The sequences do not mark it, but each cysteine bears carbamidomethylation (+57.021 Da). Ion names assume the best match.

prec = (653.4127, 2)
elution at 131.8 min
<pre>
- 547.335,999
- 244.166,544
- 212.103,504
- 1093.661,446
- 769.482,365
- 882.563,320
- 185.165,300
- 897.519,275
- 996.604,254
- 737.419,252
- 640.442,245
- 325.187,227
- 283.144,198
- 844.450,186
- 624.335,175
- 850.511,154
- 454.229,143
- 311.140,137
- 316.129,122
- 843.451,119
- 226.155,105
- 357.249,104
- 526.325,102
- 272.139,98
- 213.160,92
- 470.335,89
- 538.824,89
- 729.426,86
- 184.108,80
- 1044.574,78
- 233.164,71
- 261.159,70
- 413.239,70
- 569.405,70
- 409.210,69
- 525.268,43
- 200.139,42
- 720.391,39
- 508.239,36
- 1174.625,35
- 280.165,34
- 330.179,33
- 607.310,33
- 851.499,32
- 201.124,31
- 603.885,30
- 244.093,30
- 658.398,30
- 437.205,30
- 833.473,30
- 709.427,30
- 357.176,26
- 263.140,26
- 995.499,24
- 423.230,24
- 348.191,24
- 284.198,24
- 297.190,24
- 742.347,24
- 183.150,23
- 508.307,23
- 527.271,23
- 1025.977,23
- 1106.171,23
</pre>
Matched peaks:
244.17,y2 +PK
357.25,y3 +L
470.34,y4 +L
569.41,y5 +V
640.44,y6 +A
769.48,y7 +Q(deam)
882.56,y8 +I
996.60,y9 +N
1093.66,y10 +P
547.34,y10^2
213.16,b2 +VL
737.42,b7
226.16,y2-18
538.82,y10-17^2
720.39,b7-17
185.17,a2
709.43,a7
184.11,int(PN-28)
212.10,int(PN)
284.20,int(AVL)
325.19,int(LPN)
357.18,int(NIQ(deam))
413.24,int(IQ(deam)AV)
454.23,int(PNIQ(deam))
525.27,int(PNIQ(deam)A)
624.34,int(PNIQ(deam)AV)
Leading candidate: VLPNIQ(deam)AVLLPK (very high, 99%)
Elemental formula: C62H108N14O16
Calculated mass: 1304.8068 Da
Cleavages seen: 9 of 11
Measured neutral mass: 1304.811 Da

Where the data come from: organism=Homo sapiens. The sample: run type: fraction series; material: cell lysate tryptic digest; method: 2D SCX-RP UHPLC-MS/MS, long gradients; fraction: SCX 50 mM salt step. Note that fragmentation was by HCD.